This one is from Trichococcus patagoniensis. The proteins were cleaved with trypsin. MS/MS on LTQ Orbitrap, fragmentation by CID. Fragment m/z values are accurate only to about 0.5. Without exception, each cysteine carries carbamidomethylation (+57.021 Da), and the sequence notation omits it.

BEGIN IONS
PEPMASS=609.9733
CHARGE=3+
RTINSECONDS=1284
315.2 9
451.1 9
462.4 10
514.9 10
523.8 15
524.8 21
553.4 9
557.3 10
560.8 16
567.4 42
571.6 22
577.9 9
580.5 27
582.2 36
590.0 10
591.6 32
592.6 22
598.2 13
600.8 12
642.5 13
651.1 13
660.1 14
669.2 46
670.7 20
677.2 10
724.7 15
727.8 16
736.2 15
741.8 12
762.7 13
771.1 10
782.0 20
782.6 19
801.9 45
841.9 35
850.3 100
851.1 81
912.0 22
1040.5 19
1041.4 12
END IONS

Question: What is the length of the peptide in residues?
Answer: 16 residues.

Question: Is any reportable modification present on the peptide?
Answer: Nope.

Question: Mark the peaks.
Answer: 523.8 = b9(2+), 567.4 = y15(3+), 580.5 = b10(2+), 582.2 = y5, 660.1 = b6, 669.2 = y6, 670.7 = y12(2+), 736.2 = y13(2+), 762.7 = b13(2+), 801.9 = y14(2+), 841.9 = b15(2+), 850.3 = y15(2+), 1040.5 = y9, 1041.4 = y9+i

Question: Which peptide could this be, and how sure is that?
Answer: KPMMTAKEEISNYTGK
Match confidence: 99%
Alternative assignments: nothing close

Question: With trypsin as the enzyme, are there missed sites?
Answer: Missed sites: 1, after K7.